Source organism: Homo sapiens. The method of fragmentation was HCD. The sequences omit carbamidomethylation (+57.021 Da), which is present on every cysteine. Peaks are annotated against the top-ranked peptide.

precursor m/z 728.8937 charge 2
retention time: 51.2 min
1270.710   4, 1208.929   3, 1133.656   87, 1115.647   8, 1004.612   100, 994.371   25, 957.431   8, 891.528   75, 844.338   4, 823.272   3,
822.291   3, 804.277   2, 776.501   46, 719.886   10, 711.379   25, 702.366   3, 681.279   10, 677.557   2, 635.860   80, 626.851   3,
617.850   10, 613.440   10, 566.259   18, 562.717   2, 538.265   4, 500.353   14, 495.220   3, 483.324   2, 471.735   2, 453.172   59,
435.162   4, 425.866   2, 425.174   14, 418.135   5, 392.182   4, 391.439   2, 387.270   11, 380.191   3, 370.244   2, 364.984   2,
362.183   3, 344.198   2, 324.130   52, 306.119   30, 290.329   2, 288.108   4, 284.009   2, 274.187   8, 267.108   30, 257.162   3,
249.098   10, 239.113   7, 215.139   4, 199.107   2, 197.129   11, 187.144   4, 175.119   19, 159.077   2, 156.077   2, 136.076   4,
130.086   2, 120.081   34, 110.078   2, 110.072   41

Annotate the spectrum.
immonium H 110.072
immonium Y 136.076
a2 159.077
y1 175.119
internal EH-CO 239.113
internal EH-H2O 249.098
y2-NH3 257.162
internal EH 267.108
y2 274.187
b3-H2O 306.119
b3 324.130
internal HEI-H2O 362.183
y3-NH3 370.244
internal HEI 380.191
y3 387.270
internal IDY 392.182
a4 425.174
b4-H2O 435.162
b4 453.172
y4-NH3 483.324
internal HEID 495.220
y4 500.353
b5 566.259
y5 613.440
y10-H2O^2+ 626.851
y10^2+ 635.860
b6 681.279
prec-H2O^2+ 719.886
y6 776.501
b7 844.338
y7 891.528
b8 957.431
y8 1004.612
y9-H2O 1115.647
y9 1133.656
y10 1270.710

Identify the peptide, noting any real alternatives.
{"GEHEIDYILLVR": "99%"}

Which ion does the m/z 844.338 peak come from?
The ion observed at m/z 844.338 is b7. It represents the first 7 residues (GEHEIDY), charge 1+.

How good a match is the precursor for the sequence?
The calculated m/z is 728.8934, so the error is +0.5 ppm.

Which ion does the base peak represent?
m/z 1004.612: y8, the last 8 residues (IDYILLVR), charge 1+.